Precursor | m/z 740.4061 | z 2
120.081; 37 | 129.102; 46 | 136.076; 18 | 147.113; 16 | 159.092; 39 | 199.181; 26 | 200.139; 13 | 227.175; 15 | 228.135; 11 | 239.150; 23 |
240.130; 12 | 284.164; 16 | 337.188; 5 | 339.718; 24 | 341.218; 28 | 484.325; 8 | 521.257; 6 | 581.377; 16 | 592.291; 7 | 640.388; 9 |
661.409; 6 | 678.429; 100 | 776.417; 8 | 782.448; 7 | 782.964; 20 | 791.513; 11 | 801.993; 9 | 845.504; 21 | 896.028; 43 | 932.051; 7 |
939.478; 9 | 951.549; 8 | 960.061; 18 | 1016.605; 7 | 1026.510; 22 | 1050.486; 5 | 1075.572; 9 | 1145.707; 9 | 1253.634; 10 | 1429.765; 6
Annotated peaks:
y1 +K 147.113
y5 521.257
y6 +A 592.291
y8 +AL 776.417
y9 +Y 939.478
y10 +S 1026.510
y12 +NI 1253.634
b2 +II 227.175
b3 +N 341.218
y1-H2O 129.102
a2 199.181
immonium Y 136.076
Possible sequences:
1. IINISYALASEASK: 99%
Modified residues: none | Molecular formula: C66H110N16O22 | Theoretical neutral mass: 1478.7981 Da | Share of listed intensity explained: 30% | Observed mass: 1478.798 Da | Order taken from the database: A7-L8, S10-S13
Probable co-eluting peptide: TSLQTSSTRIPGSIIPPPLVR, charge 3, m/z 740.76; its peaks: y4 484.325, y5 581.377, y6 678.429, y7 791.513, b10 1075.572, y11 1145.707, b14 1429.765

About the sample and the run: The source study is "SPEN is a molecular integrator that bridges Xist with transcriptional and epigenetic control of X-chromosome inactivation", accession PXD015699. Derived from Mus musculus. Cleaved with trypsin. Spectra were acquired by HCD fragmentation; the instrument was Q Exactive HF-X.